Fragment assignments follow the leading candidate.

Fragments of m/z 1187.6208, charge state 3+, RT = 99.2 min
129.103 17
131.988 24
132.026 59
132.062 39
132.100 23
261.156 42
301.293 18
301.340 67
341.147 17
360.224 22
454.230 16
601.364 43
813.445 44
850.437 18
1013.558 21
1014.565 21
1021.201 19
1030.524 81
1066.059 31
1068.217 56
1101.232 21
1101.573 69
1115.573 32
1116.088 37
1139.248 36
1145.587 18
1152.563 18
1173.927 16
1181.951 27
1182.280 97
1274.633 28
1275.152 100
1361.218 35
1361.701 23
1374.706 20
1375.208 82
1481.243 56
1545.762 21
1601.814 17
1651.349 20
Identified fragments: y2+ (261.156), y3+ (360.224), y5+ (601.364), y7+ (813.445), y9+ (1013.558), b11+ (1152.563), b24++ (1274.633), b26++ (1374.706), y1-H2O+ (129.103), p-NH3+++ (1181.951), y9+ iso1 (1014.565), p-NH3+++ iso1 (1182.280)
Best candidate: [Acetyl]-AVAVGRPSNEELRNLSLSGHVGFDSLPDQLVNK
Assignment confidence: tentative
Competing matches: none found

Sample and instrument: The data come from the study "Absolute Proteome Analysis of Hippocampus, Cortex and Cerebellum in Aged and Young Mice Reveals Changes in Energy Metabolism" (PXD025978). The sample under study is from Mus musculus. The sample: strain: C57BL/10J; extract: SDS lysate, MED FASP LysC and trypsin digest. Peptides were generated by digestion with trypsin. MS/MS on Q Exactive HF, fragmentation by HCD.